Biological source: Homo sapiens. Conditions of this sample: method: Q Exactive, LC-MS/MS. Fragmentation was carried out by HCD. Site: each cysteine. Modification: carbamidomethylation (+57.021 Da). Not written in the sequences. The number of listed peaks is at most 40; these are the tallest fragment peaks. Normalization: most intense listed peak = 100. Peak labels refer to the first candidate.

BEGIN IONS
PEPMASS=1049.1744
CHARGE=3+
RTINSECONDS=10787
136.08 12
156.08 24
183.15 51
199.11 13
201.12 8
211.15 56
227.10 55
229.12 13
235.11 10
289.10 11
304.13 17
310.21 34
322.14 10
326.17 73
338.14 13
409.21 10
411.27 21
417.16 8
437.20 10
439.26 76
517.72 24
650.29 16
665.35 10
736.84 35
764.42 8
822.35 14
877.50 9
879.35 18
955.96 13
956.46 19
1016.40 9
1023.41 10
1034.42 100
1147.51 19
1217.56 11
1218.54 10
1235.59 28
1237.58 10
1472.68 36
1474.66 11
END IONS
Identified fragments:
m/z 156.08: y(1)+
m/z 650.29: y(5)+
m/z 822.35: y(7)+
m/z 1034.42: y(9)+
m/z 517.72: y(9)++
m/z 1147.51: y(10)+
m/z 1472.68: y(13)+
m/z 736.84: y(13)++
m/z 955.96: y(17)++
m/z 235.11: b(2)+
m/z 322.14: b(3)+
m/z 1023.41: b(9)+
m/z 1235.59: b(11)+
m/z 1016.40: y(9)-H2O+
m/z 304.13: b(3)-H2O+
m/z 1217.56: b(11)-H2O+
m/z 1218.54: b(11)-NH3+
m/z 183.15: internal PI-CO
m/z 199.11: internal EP-CO
m/z 201.12: internal SI
m/z 211.15: internal PI
m/z 227.10: internal EP
m/z 229.12: internal VE
m/z 289.10: internal CQ
m/z 310.21: internal LVP
m/z 326.17: internal VEP
m/z 417.16: internal CQQ
m/z 439.26: internal PIVE
m/z 665.35: internal PIVEPE
m/z 136.08: immonium Y
m/z 956.46: y(17)++ 13C
Possible peptides:
1. YASICQQN[Deamidated]GLVPIVEPEVIPDGDHDLEH	medium, 65%
2. YASICQ[Deamidated]QNGLVPIVEPEVIPDGDHDLEH	very low, 10%
3. YASICQQ[Deamidated]NGLVPIVEPEVIPDGDHDLEH	very low, 10%
Taxon: Homo sapiens
Measured neutral mass: 3144.501 Da